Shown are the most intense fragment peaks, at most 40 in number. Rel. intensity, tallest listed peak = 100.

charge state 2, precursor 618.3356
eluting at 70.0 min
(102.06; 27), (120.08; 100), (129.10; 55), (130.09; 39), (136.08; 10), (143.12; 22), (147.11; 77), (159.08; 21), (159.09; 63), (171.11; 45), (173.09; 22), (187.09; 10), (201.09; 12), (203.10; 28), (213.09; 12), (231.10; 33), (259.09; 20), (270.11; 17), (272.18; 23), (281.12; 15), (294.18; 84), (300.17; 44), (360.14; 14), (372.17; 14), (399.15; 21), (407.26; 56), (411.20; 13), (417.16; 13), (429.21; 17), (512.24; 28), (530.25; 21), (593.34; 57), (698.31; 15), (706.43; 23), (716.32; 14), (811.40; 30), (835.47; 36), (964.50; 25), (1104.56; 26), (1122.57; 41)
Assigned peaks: [(102.06, "immonium E"), (120.08, "immonium F"), (129.10, "y1-H2O+"), (130.09, "y1-NH3+"), (143.12, "a2+"), (147.11, "y1+"), (159.08, "int GT"), (159.09, "immonium W"), (171.11, "b2+"), (203.10, "int TE-CO"), (213.09, "int TE-H2O"), (231.10, "int TE"), (259.09, "int EE"), (272.18, "int LW-CO"), (294.18, "y2+"), (300.17, "int LW"), (360.14, "int TEE"), (372.17, "int EEL"), (407.26, "y3+"), (411.20, "int ELW-H2O"), (417.16, "int GTEE"), (429.21, "int ELW"), (512.24, "b5-H2O+"), (530.25, "b5+"), (593.34, "y4+"), (706.43, "y5+"), (811.40, "b7-H2O+"), (835.47, "y6+"), (964.50, "y7+"), (1122.57, "y9+")]
Peptide call: IGTEELWLFK (confidence 99%)
Calculated monoisotopic mass: 1234.6598 Da
Explained intensity: 87%
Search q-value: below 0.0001

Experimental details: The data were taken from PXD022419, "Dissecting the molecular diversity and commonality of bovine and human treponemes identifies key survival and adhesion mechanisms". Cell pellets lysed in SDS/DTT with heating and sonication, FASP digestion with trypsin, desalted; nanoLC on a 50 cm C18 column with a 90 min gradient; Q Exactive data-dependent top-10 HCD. The sample: material: cell pellet. Peptides were produced with trypsin as the protease. Instrument used: Q Exactive.